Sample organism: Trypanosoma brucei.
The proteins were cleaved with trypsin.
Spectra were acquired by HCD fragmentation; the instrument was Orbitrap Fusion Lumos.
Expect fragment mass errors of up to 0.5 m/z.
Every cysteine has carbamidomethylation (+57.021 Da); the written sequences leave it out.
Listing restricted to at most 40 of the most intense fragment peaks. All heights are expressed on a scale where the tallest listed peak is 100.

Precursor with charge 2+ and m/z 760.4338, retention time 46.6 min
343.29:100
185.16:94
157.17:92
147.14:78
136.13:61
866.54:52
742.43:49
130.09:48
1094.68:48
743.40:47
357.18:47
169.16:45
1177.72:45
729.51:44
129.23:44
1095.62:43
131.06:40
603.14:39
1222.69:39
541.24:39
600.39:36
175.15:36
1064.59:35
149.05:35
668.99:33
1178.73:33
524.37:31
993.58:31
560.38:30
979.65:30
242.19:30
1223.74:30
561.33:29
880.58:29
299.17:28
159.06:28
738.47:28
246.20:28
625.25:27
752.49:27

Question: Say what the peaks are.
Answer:
ion	m/z
y1	147.14
y2	246.20
y3	343.29
y6	600.39
y7	729.51
y8	866.54
y9	979.65
y10	1094.68
y11	1222.69
b2	185.16
b5	541.24
b10	1064.59
b11	1177.72
y1-18	129.23
b5-17	524.37
a2	157.17
b11 isotope	1178.73
y11 isotope	1223.74

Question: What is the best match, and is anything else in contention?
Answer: AIIQDLHESGLPVK (prob. 0.99)